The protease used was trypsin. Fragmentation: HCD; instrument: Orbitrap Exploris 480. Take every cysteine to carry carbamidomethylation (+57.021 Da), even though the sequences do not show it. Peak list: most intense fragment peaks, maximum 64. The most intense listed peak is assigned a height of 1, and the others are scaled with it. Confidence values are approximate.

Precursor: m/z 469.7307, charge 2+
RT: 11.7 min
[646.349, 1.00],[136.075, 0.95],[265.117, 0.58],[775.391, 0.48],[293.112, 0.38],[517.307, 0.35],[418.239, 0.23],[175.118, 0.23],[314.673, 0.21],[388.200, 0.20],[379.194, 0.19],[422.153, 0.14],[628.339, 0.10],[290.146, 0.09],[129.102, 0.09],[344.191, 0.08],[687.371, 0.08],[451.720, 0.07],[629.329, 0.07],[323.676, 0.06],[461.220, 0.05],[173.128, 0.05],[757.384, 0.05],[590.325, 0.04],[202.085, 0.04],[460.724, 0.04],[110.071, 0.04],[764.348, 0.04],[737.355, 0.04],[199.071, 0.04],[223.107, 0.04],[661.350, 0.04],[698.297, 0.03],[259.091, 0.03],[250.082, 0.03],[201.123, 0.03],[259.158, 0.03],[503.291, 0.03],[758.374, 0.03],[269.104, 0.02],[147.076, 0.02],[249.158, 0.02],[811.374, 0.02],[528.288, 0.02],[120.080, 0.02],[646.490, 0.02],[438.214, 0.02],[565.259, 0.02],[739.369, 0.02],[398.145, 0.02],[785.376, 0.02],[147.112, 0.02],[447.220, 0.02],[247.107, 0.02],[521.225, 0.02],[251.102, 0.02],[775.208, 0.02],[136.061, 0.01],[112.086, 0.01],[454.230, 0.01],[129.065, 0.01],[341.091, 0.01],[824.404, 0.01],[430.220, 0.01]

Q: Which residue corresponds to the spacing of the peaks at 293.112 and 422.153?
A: The spacing comes out at 129.041. That corresponds to glutamate (E), residue mass 129.043.

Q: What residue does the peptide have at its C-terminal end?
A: R, arginine.

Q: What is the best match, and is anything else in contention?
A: YEEVKDR (prob. 0.99)

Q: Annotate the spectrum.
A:
112.086: imm. R-NH3
136.075: imm. Y
175.118: y1
259.091: int(EE)
259.158: y4^2
265.117: a2
290.146: y2
293.112: b2
314.673: y5-H2O^2
323.676: y5^2
379.194: y6-H2O^2
388.200: y6^2
418.239: y3
422.153: b3
460.724: p-H2O^2
461.220: p-NH3^2
517.307: y4
521.225: b4
628.339: y5-H2O
629.329: y5-NH3
646.349: y5
757.384: y6-H2O
764.348: b6
775.391: y6

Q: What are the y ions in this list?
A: y1, y2, y3, y4, y5 and y6.

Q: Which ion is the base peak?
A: At m/z 646.349 the ion is y5, which denotes the last 5 residues (EVKDR), charge 1+.

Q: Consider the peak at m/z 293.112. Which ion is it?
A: Assignment for m/z 293.112: b2, i.e. the first 2 residues (YE), charge 1+.

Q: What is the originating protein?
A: Cofilin-1 (CFL1, P23528), residues 140 to 146.